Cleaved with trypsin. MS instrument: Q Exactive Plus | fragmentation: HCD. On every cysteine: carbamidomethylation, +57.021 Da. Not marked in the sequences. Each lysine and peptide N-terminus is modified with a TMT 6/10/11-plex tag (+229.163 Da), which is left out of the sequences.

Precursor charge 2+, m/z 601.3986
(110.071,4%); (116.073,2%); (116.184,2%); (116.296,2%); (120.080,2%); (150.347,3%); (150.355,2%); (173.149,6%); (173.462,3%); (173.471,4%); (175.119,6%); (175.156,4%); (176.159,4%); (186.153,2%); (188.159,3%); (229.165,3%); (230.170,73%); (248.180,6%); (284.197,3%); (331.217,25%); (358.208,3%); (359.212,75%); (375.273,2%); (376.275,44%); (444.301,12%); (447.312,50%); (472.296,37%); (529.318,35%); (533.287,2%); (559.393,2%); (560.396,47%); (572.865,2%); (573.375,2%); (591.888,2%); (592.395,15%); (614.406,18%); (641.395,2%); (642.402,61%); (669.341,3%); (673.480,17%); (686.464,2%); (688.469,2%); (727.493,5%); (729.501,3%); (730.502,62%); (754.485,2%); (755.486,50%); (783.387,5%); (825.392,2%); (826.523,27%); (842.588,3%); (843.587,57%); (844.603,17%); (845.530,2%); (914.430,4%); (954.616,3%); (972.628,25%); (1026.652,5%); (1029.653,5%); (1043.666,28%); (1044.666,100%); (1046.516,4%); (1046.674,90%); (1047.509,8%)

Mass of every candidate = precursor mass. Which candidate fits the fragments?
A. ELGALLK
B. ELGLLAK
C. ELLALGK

Answer: B
Matching the b and y ions to the spectrum gives 8 for A, 12 for B and 6 for C.

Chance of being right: 99%
Explained peaks: 359.212 [b1], 230.170 [tag ion], 730.502 [y5], 642.402 [b4], 843.587 [y6], 755.486 [b5], 447.312 [y2], 560.396 [y3], 376.275 [y1], 472.296 [b2], 529.318 [b3], 826.523 [b6], 331.217 [a1], 614.406 [a4], 673.480 [y4], 592.395 [parent-H2O++], 444.301 [a2], 727.493 [a5], 284.197 [internal-LGL]
Likely co-fragmented peptide: FYENMLR (2+), giving 175.119 [y1], 533.287 [y4], 669.341 [b3], 783.387 [b4], 825.392 [y6], 914.430 [b5]